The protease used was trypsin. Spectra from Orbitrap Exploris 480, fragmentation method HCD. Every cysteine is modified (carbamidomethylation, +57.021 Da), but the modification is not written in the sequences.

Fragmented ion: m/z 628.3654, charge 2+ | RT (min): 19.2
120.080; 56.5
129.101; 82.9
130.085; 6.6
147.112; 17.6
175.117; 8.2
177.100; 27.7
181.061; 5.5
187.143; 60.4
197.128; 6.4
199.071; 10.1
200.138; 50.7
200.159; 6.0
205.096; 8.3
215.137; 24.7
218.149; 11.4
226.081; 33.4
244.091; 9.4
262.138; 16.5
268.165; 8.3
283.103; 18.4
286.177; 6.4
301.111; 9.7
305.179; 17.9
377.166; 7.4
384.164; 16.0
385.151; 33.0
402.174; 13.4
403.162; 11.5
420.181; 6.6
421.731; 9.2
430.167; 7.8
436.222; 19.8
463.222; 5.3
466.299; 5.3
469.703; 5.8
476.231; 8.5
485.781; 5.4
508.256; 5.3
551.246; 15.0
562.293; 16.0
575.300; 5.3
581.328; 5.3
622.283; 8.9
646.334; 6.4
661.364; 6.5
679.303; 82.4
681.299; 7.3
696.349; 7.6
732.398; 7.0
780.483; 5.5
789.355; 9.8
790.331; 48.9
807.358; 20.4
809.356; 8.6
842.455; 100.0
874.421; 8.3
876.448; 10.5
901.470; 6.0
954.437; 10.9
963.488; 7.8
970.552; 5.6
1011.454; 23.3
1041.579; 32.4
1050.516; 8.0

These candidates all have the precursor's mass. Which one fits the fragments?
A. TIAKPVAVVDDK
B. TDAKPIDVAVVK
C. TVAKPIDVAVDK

A. The b and y ion matches total 14 for A, 1 for B and 3 for C.

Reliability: 99%
What each peak is: 147.112 y1 | 262.138 y2 | 377.166 y3 | 476.231 y4 | 575.300 y5 | 646.334 y6 | 842.455 y8 | 421.731 y8(2+) | 970.552 y9 | 485.781 y9(2+) | 1041.579 y10 | 215.137 b2 | 286.177 b3 | 780.483 b8 | 129.101 y1-H2O | 130.085 y1-NH3 | 197.128 b2-H2O | 268.165 b3-H2O | 187.143 a2 | 466.299 PVAVV internal | 581.328 PVAVVD internal